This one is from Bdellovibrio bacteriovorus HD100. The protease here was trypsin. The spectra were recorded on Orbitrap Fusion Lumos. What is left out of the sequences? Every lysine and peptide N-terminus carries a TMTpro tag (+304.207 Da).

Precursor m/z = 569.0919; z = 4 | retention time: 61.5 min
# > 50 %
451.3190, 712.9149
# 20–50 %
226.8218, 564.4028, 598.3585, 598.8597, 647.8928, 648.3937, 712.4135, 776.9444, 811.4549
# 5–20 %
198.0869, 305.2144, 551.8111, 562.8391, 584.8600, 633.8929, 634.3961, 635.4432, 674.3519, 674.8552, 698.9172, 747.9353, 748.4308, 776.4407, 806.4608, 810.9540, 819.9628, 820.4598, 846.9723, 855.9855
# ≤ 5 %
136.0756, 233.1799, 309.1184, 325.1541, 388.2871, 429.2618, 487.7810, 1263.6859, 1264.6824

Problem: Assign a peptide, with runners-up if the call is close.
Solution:
#1 VEPARPVAAVEAGSALK - 99%

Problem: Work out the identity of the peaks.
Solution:
305.2144,cleaved tag
429.2618,b5++
451.3190,y1
562.8391,b8++
564.4028,y2
598.3585,b9++
598.8597,b9++ isotope
635.4432,y3
647.8928,b10++
648.3937,b10++ isotope
712.4135,b11++
747.9353,b12++
776.4407,b13++
810.9540,b14-H2O++
819.9628,b14++
846.9723,b15-NH3++

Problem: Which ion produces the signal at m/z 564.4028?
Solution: Peak at m/z 564.4028, assigned y2: the last 2 residues (LK), charge 1+.

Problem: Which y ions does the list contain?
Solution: y1, y2 and y3.